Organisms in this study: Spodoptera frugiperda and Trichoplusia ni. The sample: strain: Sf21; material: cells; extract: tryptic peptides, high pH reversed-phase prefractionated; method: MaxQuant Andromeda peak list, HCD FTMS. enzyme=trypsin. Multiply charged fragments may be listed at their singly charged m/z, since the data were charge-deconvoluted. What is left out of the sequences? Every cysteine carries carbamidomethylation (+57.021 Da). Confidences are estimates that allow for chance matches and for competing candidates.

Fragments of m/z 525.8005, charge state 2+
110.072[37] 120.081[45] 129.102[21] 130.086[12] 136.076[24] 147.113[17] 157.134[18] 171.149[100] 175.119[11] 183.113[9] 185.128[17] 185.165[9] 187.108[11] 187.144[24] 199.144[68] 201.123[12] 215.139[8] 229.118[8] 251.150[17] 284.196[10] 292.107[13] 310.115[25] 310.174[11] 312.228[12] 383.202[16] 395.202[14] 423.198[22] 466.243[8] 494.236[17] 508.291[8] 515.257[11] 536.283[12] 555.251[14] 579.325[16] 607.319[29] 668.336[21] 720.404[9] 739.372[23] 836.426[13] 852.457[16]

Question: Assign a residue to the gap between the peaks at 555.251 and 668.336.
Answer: That is a gap of 113.085, so it matches leucine or isoleucine (L/I) (residue mass 113.084).

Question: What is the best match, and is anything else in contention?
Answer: VVIALGDHLN
Assignment confidence: 99%

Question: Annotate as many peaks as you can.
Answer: imm H = 110.072 | int IA-CO = 157.134 | a2 = 171.149 | int IA = 185.128 | b2 = 199.144 | y2-NH3 = 229.118 | int HL = 251.150 | int VIA = 284.196 | int GDH = 310.115 | b3 = 312.228 | y3 = 383.202 | int LGDH = 423.198 | y5 = 555.251 | y6 = 668.336 | y7 = 739.372 | y8 = 852.457

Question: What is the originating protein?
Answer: Eukaryotic initiation factor 4A (LOC118273207, A0A2H1WDX4, Spodoptera frugiperda), residues 135 to 144; it is shared, with other genes numbering 1.

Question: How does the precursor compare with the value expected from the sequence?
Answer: The deviation from the calculated m/z of 525.8007 is -0.5 ppm.